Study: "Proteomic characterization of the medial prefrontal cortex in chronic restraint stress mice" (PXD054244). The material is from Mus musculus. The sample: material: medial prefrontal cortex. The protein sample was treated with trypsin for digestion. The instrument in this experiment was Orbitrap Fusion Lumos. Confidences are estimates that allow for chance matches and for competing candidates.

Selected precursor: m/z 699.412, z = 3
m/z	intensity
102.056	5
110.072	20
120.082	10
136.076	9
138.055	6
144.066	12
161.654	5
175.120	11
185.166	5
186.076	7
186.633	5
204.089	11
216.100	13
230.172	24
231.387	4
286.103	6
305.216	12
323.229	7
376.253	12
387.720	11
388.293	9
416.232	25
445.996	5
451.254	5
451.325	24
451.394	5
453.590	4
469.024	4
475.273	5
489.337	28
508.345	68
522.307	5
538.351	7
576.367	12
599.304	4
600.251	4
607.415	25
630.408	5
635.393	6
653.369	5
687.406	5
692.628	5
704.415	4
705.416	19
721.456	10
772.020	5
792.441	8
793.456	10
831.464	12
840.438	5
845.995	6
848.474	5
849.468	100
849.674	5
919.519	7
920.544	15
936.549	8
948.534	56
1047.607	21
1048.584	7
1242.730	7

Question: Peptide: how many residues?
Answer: 15 amino acid residues.

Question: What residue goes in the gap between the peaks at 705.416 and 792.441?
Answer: Measured gap 87.025 versus residue mass 87.032: a match to serine (S).

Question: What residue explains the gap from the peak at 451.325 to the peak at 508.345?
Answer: Here the gap is 57.020, a match for glycine (G) with its residue mass of 57.021.

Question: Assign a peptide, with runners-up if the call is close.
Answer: [TMTpro]-AISESGVVINTNVGK[TMTpro]
Conf.: very strong, 99%

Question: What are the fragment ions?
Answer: 451.325 = y1 | 508.345 = y2 | 607.415 = y3 | 721.456 = y4 | 936.549 = y6 | 376.253 = b1 | 489.337 = b2 | 576.367 = b3 | 705.416 = b4 | 792.441 = b5 | 849.468 = b6 | 948.534 = b7 | 1047.607 = b8 | 919.519 = y6-NH3 | 687.406 = b4-H2O | 831.464 = b6-H2O | 920.544 = a7 | 216.100 = NT internal | 102.056 = immonium E | 305.216 = whole tag

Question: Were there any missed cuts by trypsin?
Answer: No missed cleavages.

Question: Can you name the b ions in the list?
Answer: b1, b2, b3, b4, b5, b6, b7 and b8.

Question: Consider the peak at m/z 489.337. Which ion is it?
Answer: The signal at m/z 489.337 corresponds to b2, namely the first 2 residues (AI), charge 1+.

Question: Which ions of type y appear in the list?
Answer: y1, y2, y3, y4 and y6.